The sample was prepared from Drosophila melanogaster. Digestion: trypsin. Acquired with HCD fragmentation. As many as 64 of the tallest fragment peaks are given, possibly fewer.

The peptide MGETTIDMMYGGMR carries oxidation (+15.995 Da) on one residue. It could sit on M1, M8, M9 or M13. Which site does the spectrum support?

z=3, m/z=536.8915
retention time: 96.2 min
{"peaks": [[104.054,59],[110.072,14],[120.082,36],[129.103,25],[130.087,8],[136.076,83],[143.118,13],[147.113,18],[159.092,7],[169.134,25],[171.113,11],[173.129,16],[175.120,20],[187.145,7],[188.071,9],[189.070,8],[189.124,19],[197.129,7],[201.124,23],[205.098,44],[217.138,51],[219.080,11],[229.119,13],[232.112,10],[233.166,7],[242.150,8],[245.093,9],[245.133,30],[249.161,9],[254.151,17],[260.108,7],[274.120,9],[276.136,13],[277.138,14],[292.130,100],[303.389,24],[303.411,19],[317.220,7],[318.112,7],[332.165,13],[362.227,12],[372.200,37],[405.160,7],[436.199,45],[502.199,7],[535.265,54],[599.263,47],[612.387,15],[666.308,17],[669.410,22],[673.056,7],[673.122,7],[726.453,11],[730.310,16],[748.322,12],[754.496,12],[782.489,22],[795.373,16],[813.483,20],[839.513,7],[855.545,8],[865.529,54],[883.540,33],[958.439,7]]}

Modification site M13, peptide MGETTIDMMYGGM[Oxidation]R. What is seen for y4 at 436.199 and y5 at 599.263 fits M13 and does not fit M9. Ion(s) y4 at 436.199 and y5 at 599.263: match for M13, no match for M8. When tested against y4 at 436.199, y5 at 599.263 and y6 at 730.310, the placement at M13 holds and the placement at M1 does not.

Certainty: 99%
Matched peaks: {"imm M": 104.054, "imm Y": 136.076, "y1": 175.120, "b2": 189.070, "b3": 318.112, "y4-64": 372.200, "y4": 436.199, "b5-18": 502.199, "y5-64": 535.265, "y5": 599.263, "y6-64": 666.308, "y6": 730.310, "b7": 748.322}